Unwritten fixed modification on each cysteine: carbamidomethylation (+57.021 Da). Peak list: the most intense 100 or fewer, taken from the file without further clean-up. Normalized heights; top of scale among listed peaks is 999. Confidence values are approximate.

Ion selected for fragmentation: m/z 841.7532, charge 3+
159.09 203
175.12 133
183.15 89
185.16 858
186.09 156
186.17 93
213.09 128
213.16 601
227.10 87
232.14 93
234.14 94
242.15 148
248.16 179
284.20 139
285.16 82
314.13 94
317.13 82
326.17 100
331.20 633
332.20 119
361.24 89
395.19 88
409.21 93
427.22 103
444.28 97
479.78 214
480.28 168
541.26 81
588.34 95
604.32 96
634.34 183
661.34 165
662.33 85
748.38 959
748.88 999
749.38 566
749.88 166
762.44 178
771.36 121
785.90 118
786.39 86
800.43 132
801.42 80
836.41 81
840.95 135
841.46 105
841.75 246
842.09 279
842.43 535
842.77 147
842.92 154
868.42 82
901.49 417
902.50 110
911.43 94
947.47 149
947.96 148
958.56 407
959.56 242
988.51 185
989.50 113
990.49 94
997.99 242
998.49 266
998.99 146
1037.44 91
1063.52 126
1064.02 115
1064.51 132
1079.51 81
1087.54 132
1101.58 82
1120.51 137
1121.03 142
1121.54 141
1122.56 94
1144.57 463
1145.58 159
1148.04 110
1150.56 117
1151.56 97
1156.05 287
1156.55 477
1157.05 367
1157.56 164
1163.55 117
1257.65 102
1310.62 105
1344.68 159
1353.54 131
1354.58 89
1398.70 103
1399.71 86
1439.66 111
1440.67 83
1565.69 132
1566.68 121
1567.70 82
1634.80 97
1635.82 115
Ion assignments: -
Leading candidate: unknown

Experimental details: The study's record names Alteromonas macleodii and Ruegeria pomeroyi DSS-3. Recorded for this sample: strain: DSS-3; material: cells; medium: acetate. The enzyme used for digestion was trypsin. Instrument | Orbitrap Fusion.